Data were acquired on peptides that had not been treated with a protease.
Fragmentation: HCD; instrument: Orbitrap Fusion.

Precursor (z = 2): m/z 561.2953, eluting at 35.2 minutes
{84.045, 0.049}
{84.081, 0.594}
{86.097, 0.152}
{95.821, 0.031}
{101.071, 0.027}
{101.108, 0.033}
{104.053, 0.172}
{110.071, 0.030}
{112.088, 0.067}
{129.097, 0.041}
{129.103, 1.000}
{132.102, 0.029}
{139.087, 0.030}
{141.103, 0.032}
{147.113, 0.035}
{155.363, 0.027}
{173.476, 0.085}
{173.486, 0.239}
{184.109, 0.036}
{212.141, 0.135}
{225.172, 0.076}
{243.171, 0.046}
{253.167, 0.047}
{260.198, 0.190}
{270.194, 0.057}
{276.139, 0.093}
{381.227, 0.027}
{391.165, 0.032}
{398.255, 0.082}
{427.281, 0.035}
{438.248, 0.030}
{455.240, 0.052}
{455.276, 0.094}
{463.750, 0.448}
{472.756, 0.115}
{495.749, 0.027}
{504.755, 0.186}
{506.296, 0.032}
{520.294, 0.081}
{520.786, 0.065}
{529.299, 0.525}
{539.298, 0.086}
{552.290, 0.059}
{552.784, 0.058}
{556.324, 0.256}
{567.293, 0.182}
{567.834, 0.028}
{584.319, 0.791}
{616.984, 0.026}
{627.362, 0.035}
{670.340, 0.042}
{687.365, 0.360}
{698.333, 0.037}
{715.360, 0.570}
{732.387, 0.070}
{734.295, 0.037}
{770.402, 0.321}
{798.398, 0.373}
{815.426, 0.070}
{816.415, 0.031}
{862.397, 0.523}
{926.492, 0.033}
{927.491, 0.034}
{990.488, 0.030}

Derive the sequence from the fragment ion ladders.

Neutral precursor mass: 1120.576 Da, from m/z 561.2953 at charge 2+.

In the b series, reading runs from the N-terminus and begins at a proton (1.007):
b2 270.194: +269.187 = a mass that would fit L/I + R
b3 398.255: +128.061 = Q
b4 455.276: +57.021 = G
b5 584.319: +129.043 = E
b6 715.360: +131.041 = M
b7 862.397: +147.037 = M(+15.99)
b8 990.488: +128.091 = K
Step from the last b ion to MH+ less water: 113.08 = L/I

Result: [269.187 Da]QGEMM[Oxidation]KL, incomplete where a mass is shown. L is written for L/I.

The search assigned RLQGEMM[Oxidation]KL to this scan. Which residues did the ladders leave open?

269.187 Da is RL, whose residues add up to 269.185.
Peptide mass: 1120.573 Da (calculated).

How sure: confident
Peak assignments: 584.319 -> b(5), 84.081 -> K-NH3 immonium, 715.360 -> b(6), 529.299 -> p-CH4SO²⁺, 862.397 -> b(7), 798.398 -> b(7)-CH4SO, 687.365 -> a(6), 556.324 -> a(5), 260.198 -> y(2), 567.293 -> b(5)-NH3, 104.053 -> M immonium, 86.097 -> L/I immonium, 455.276 -> b(4), 398.255 -> b(3), 112.088 -> R-NH3 immonium, 552.290 -> p-H2O²⁺, 552.784 -> p-NH3²⁺, 270.194 -> b(2), 84.045 -> E-H2O immonium, 253.167 -> b(2)-NH3, 243.171 -> y(2)-NH3, 698.333 -> b(6)-NH3, 427.281 -> a(4), 927.491 -> b(8)-CH4SO 13C, 926.492 -> b(8)-CH4SO, 101.108 -> K immonium, 438.248 -> b(4)-NH3, 990.488 -> b(8), 132.102 -> y(1), 495.749 -> b(8)²⁺, 381.227 -> b(3)-NH3, 101.071 -> Q immonium